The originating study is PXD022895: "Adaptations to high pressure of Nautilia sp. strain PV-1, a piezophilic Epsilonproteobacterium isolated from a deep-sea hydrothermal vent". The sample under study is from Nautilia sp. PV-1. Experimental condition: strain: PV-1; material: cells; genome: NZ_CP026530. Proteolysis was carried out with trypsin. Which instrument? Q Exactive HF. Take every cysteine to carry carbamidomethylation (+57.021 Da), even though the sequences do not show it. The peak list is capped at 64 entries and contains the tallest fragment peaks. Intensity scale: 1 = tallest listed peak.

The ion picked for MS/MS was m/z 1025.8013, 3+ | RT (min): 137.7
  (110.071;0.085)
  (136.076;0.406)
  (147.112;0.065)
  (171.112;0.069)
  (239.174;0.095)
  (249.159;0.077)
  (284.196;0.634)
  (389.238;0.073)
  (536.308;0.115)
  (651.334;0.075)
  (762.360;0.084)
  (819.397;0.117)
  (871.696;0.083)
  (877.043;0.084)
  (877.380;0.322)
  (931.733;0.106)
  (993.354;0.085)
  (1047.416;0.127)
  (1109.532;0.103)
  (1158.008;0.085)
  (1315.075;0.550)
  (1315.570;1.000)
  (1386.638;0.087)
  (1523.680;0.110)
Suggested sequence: IGIYPGCCFQGADIHNYDITEDFLEK (confidence 0.90)
Modified residues: only the fixed ones; Intensity explained: 76%; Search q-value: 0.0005; Source protein: CoB--CoM heterodisulfide reductase subunit B (NAMH_1123, B9LA62); Position in protein: 4-29; Observed mass: 3074.382 Da
Fragment ions:
147.112  y1
389.238  y3
536.308  y4
651.334  y5
1109.532  y9
1386.638  y11
1523.680  y12
762.360  y12++
1158.008  y19++
1315.075  y22++
171.112  b2
284.196  b3
110.071  Imm-H
136.076  Imm-Y
1315.570  y22++ M+1